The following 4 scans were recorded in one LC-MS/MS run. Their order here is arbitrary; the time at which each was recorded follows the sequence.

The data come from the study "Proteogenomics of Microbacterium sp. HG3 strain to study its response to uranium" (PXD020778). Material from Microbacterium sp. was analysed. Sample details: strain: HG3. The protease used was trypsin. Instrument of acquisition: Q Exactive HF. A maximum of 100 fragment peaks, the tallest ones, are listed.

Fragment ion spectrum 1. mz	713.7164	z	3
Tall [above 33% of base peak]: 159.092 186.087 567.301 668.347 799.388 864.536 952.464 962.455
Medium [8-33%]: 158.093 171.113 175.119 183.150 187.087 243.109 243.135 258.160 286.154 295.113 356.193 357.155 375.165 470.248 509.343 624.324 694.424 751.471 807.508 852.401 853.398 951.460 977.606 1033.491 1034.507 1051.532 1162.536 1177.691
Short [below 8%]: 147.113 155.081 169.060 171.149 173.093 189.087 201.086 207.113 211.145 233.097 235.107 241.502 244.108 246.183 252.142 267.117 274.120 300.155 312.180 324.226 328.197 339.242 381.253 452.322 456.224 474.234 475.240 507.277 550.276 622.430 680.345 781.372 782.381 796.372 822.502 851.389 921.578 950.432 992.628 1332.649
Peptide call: NAGIKPIIGLEAYMTPGTHR, almost certain
Fragment matches:
155.081	internal PG
158.093	a2
169.060	b2-17
171.113	internal GI
173.093	internal EA-28
175.119	y1
183.150	internal PI-28
186.087	b2
201.086	internal EA
207.113	y3^2
211.145	internal PI
233.097	internal MT
235.107	internal AY
243.109	b3
243.135	internal LE
267.117	internal YM-28
295.113	internal YM
300.155	internal GLE
312.180	y2
324.226	internal PII
328.197	a4
339.242	internal IKP
356.193	b4
381.253	internal PIIG
452.322	internal IKPI
470.248	y4
550.276	y5-17
567.301	y5
668.347	y6
694.424	b7
781.372	y7-18
799.388	y7
807.508	b8
864.536	b9
962.455	y8
977.606	b10
1033.491	y9
1162.536	y10
1177.691	b12
1332.649	y12
Eluted at 64.2 min

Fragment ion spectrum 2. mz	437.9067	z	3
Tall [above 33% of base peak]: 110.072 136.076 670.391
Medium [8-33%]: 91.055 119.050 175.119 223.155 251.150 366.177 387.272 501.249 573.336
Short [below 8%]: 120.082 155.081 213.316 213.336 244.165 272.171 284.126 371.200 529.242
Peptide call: YDLHIPGELVR, almost certain
Fragment matches:
110.072	immonium H
136.076	immonium Y
155.081	internal PG
175.119	y1
223.155	internal LH-28
251.150	internal LH
284.126	internal PGE
366.177	internal DLH
387.272	y3
501.249	a4
529.242	b4
573.336	y5
670.391	y6
Eluted at 62.3 min

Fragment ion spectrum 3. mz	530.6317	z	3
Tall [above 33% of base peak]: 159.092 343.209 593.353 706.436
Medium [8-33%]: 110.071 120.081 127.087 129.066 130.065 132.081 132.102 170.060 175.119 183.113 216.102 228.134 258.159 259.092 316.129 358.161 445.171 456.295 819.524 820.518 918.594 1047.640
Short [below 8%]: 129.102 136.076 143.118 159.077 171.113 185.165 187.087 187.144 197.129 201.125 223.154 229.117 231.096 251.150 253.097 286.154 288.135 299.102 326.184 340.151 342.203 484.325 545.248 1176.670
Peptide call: GAVWEEVIIHLPAR, almost certain
Fragment matches:
110.071	immonium H
129.066	b2
143.118	internal AV-28
159.092	immonium W
171.113	internal AV
175.119	y1
201.125	internal EV-28
223.154	internal IH-28
228.134	b3
229.117	internal EV
231.096	internal EE-28
251.150	internal IH
258.159	internal VW-28
259.092	internal EE
286.154	internal VW
288.135	internal WE-28
316.129	internal WE
326.184	y3-17
340.151	internal EEV-18
342.203	internal EVI
343.209	y3
358.161	internal EEV
445.171	internal WEE
456.295	y4
593.353	y5
706.436	y6
819.524	y7
918.594	y8
1047.640	y9
1176.670	y10
Eluted at 86.0 min

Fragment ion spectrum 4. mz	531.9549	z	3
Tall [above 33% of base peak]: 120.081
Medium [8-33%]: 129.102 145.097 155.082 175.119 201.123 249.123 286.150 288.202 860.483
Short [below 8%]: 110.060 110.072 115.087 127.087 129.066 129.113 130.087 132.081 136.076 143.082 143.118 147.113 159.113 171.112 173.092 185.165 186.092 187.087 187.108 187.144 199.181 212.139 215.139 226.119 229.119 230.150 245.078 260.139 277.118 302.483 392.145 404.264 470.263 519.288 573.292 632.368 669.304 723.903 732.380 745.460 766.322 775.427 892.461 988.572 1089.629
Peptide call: FEDLTKDLLDRTK, almost certain
Fragment matches:
120.081	immonium F
129.102	y1-18
129.113	immonium R
130.087	y1-17
147.113	y1
187.144	internal LT-28
201.123	internal DL-28
215.139	internal LT
229.119	internal DL
230.150	y2-18
245.078	internal ED
249.123	a2
277.118	b2
392.145	b3
404.264	y3
519.288	y4
632.368	y5
723.903	y12^2
745.460	y6
860.483	y7
988.572	y8
1089.629	y9
Eluted at 56.4 min